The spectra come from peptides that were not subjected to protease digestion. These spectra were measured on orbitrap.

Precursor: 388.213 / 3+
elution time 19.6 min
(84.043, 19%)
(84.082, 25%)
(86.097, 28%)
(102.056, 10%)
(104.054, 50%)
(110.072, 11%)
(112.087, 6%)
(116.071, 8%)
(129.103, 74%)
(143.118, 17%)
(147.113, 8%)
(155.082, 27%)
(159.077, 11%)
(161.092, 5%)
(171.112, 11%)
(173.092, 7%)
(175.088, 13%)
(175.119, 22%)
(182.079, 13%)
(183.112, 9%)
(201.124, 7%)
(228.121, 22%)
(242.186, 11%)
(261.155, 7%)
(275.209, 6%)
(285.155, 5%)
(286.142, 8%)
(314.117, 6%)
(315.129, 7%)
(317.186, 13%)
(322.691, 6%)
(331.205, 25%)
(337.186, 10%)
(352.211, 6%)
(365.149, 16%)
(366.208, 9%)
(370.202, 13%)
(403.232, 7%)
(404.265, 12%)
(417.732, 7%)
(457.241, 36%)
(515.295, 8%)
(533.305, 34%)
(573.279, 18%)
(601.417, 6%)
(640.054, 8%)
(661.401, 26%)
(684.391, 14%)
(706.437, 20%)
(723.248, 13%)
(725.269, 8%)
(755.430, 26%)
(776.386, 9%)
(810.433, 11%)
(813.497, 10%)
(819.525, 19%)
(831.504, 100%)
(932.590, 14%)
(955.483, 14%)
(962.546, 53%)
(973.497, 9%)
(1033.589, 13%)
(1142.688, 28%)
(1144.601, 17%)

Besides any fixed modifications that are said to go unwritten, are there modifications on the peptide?
No.

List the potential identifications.
* EAMGIKETRK (prob. 0.99)

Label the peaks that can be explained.
- y1, 147.113
- y3, 404.265
- y4, 533.305
- y5, 661.401
- y5(2+), 331.205
- y7, 831.504
- y8, 962.546
- y9, 1033.589
- y1-18, 129.103
- y4-18, 515.295
- y5-17(2+), 322.691
- y7-18, 813.497
- b3-18, 314.117
- a1, 102.056
- a2, 173.092
- immonium E-18, 84.043
- immonium K-17, 84.082
- immonium L/I, 86.097
- immonium M, 104.054
- immonium R-17, 112.087